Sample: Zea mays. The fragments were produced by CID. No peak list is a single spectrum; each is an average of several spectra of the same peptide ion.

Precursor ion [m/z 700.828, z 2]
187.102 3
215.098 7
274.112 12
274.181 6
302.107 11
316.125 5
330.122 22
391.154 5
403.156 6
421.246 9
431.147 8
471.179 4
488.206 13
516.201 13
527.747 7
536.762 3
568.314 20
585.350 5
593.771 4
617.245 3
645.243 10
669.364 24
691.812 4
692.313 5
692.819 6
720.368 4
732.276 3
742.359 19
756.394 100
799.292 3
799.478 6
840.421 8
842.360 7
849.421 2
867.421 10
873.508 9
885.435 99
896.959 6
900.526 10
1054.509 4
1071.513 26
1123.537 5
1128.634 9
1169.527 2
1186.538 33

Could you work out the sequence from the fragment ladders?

Precursor: m/z 700.828; charge: 2+; neutral mass: 1399.641 Da.

y ions: C-terminus first, starting mass water plus a proton (19.018):
y2 274.181: +255.163 = a gap that fits R + V (order open)
y3 421.246: +147.065 = F
y4 568.314: +147.068 = F
y5 669.364: +101.050 = T
y6 756.394: +87.030 = S
y7 885.435: +129.041 = E
y8 1071.513: +186.078 = W
y9 1186.538: +115.025 = D
Going from the last y ion to the whole peptide (MH+): 214.11 = a gap that fits D + V (order open)

Take a proton (1.007) as the start and read the b series from the N-terminus:
b2 215.098: +214.091 = a gap that fits D + V (order open)
b3 330.122: +115.024 = D
b4 516.201: +186.079 = W
b5 645.243: +129.042 = E
b6 732.276: +87.033 = S

What the steps support is [214.091 Da]DWESTFF[255.163 Da]; they leave the rest open.

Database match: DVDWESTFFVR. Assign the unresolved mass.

214.091 Da is DV, whose residues add up to 214.095.
255.163 Da is VR, whose residues add up to 255.170.
Peptide mass: 1399.641 Da (calculated).

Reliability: 0.99
Marked peaks: y2+ (274.181) | y3+ (421.246) | y4+ (568.314) | y5+ (669.364) | y6+ (756.394) | y7+ (885.435) | y8+ (1071.513) | y9+ (1186.538) | y9++ (593.771) | b2+ (215.098) | b3+ (330.122) | b4+ (516.201) | b5+ (645.243) | b6+ (732.276) | y7-H2O+ (867.421) | y8-NH3++ (527.747) | y9-NH3+ (1169.527) | a2+ (187.102) | a4+ (488.206) | a5+ (617.245) | parent-H2O++ (691.812) | parent-NH3++ (692.313) | int. DW-CO (274.112) | int. DW (302.107) | int. WE (316.125) | int. WES (403.156) | int. DWE (431.147) | parent-NH3++ iso1 (692.819)